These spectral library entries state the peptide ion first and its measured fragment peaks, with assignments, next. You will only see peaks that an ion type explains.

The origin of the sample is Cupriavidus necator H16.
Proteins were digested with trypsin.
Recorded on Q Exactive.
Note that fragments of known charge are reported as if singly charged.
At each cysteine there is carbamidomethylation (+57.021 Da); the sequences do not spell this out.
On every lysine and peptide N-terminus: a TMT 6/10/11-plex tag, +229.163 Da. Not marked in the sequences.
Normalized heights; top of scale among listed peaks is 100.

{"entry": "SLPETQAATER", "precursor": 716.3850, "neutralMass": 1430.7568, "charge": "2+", "peak_mz": [101.07, 112.09, 158.09, 175.12, 199.11, 227.10, 230.12, 230.17, 231.10, 287.14, 289.21, 304.16, 317.20, 388.19, 402.29, 412.28, 430.29, 628.39, 656.38, 707.38, 707.87, 739.42, 757.43, 776.39, 885.49, 905.44, 956.53, 1002.49, 1027.57, 1115.57], "intensity": [9, 12, 27, 84, 5, 8, 9, 92, 6, 6, 22, 6, 86, 5, 33, 7, 64, 5, 30, 15, 28, 17, 15, 24, 15, 6, 17, 100, 11, 25], "annotation": ["imm. Q", "imm. R-NH3", "y1-NH3", "y1", "int PE-CO", "int PE", "int TQ", "intact tag", "int ET", "y2-NH3", "a1", "y2", "b1", "y3-NH3", "a2", "b2-H2O", "b2", "a4", "b4", "p-H2O++", "p-NH3++", "b5-H2O", "b5", "y7", "b6", "y8", "b7", "y9", "b8", "y10"]}
Est. probability: 0.99

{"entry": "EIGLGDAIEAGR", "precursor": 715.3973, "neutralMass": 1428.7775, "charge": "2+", "peak_mz": [102.06, 112.09, 157.13, 158.09, 175.12, 185.13, 215.11, 230.17, 232.14, 243.14, 244.09, 286.15, 303.18, 314.17, 331.22, 359.21, 415.20, 432.22, 444.30, 472.30, 529.32, 545.31, 614.41, 616.34, 642.40, 699.43, 731.37, 788.39, 814.45, 885.49, 901.48, 958.50, 998.57, 1071.58, 1127.62], "intensity": [8, 17, 5, 31, 62, 6, 18, 98, 9, 5, 7, 13, 60, 5, 38, 91, 5, 9, 15, 29, 30, 5, 8, 100, 23, 9, 7, 18, 80, 60, 8, 38, 15, 40, 17], "annotation": ["imm. E", "imm. R-NH3", "int AI-CO", "y1-NH3", "y1", "int AI", "y2-NH3", "intact tag", "y2", "int IE", "int GDA", "y3-NH3", "y3", "int AIE", "a1", "b1", "y4-NH3", "y4", "a2", "b2", "b3", "y5", "a4", "y6", "b4", "b5", "y7", "y8", "b6", "b7", "y9", "y10", "b8", "y11", "b9"]}
Est. probability: 0.99

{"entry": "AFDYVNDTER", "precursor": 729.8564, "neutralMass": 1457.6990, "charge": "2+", "peak_mz": [102.06, 112.09, 120.08, 136.08, 158.09, 175.12, 203.10, 230.08, 230.17, 231.10, 273.21, 287.14, 301.21, 304.16, 405.21, 420.28, 448.28, 520.24, 563.31, 617.25, 698.37, 726.37, 797.44, 825.44, 896.41, 939.48, 1011.44, 1054.51, 1158.51, 1458.71], "intensity": [4, 11, 5, 17, 11, 60, 4, 4, 94, 5, 19, 5, 31, 5, 50, 4, 8, 4, 59, 4, 4, 34, 4, 14, 35, 6, 8, 21, 12, 100], "annotation": ["imm. E", "imm. R-NH3", "imm. F", "imm. Y", "y1-NH3", "y1", "int TE-CO", "int ND", "intact tag", "int TE", "a1", "y2-NH3", "b1", "y2", "y3", "a2", "b2", "y4", "b3", "y5-NH3", "a4", "b4", "a5", "b5", "y7", "b6", "y8", "b7", "y9", "p"]}
Est. probability: 0.99

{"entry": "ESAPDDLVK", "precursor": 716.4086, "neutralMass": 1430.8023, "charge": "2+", "peak_mz": [230.17, 328.12, 331.22, 359.21, 376.28, 418.25, 446.25, 475.35, 489.29, 517.28, 588.43, 703.46, 729.36, 844.39, 915.54, 957.47, 986.58, 1056.54, 1073.61, 1431.81], "intensity": [45, 4, 7, 12, 29, 3, 12, 6, 8, 13, 13, 7, 7, 18, 12, 6, 3, 5, 5, 100], "annotation": ["intact tag", "int PDD", "a1", "b1", "y1", "a2", "b2", "y2", "a3", "b3", "y3", "y4", "b5", "b6", "y6", "b7", "y7", "b8", "y8", "p"]}
Est. probability: 0.99

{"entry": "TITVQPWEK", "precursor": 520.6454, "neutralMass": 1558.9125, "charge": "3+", "peak_mz": [101.07, 102.06, 159.09, 230.17, 256.15, 284.14, 331.22, 376.28, 416.31, 444.30, 487.31, 505.32, 517.36, 527.34, 545.35, 616.43, 626.41, 644.42, 674.37, 691.40, 744.48, 772.48, 788.45, 898.50], "intensity": [34, 14, 23, 60, 26, 17, 28, 66, 9, 37, 13, 79, 8, 64, 100, 11, 22, 41, 9, 43, 7, 28, 66, 5], "annotation": ["imm. Q", "imm. E", "imm. W", "intact tag", "int PW-CO", "int PW", "b1", "y1", "a2", "b2", "y2-H2O", "y2", "a3", "b3-H2O", "b3", "a4", "b4-H2O", "b4", "y3-NH3", "y3", "a5", "b5", "y4", "y5-H2O"]}
Est. probability: 0.99